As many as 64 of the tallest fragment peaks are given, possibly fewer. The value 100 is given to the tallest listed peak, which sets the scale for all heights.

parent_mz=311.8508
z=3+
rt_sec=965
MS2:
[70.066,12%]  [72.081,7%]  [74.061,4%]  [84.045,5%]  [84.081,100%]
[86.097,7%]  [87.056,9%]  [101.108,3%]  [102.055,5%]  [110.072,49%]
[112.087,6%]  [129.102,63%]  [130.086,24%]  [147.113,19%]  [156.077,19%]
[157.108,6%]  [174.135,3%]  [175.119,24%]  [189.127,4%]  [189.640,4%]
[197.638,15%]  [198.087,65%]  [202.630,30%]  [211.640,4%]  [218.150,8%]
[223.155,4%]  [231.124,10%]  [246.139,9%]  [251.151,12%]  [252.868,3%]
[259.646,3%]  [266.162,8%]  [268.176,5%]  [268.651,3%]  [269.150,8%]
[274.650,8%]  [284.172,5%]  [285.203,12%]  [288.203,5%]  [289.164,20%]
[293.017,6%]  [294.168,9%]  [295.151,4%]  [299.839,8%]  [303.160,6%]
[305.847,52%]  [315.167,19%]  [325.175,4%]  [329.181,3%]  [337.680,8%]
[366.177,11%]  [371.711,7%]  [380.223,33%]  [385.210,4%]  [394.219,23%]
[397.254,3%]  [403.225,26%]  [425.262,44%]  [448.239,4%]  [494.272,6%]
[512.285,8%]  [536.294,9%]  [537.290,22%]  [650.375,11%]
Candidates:
- RKHDLHK	99%
Modifications: none
Calculated monoisotopic mass: 932.5304 Da
Error: +0.1 ppm
Bond coverage: 5 of 6
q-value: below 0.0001
Source protein: Small ribosomal subunit protein uS7m (MRPS7, Q9Y2R9)
Position in protein: 222-228
Annotated peaks: y1++ = 74.061 | Imm-K-NH3 = 84.081 | Imm-L/I = 86.097 | Imm-K = 101.108 | Imm-H = 110.072 | Imm-R-NH3 = 112.087 | y1-H2O = 129.102 | y1-NH3 = 130.086 | y1 = 147.113 | b3-H2O++ = 202.630 | y2-H2O = 266.162 | b2-NH3 = 268.176 | b4++ = 269.150 | y2 = 284.172 | b2 = 285.203 | p-H2O+++ = 305.847 | y5++ = 325.175 | int(HDL) = 366.177 | b6-H2O++ = 385.210 | b6++ = 394.219 | y3 = 397.254 | y4-H2O = 494.272 | y4 = 512.285 | b4 = 537.290 | b5 = 650.375

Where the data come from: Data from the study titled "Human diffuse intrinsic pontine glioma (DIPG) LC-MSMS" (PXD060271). The sample was prepared from Homo sapiens. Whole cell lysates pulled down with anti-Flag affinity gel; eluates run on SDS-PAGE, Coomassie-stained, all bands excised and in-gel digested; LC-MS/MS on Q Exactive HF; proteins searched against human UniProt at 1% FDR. Protein cleavage by trypsin. Data were collected with HCD fragmentation on Q Exactive HF.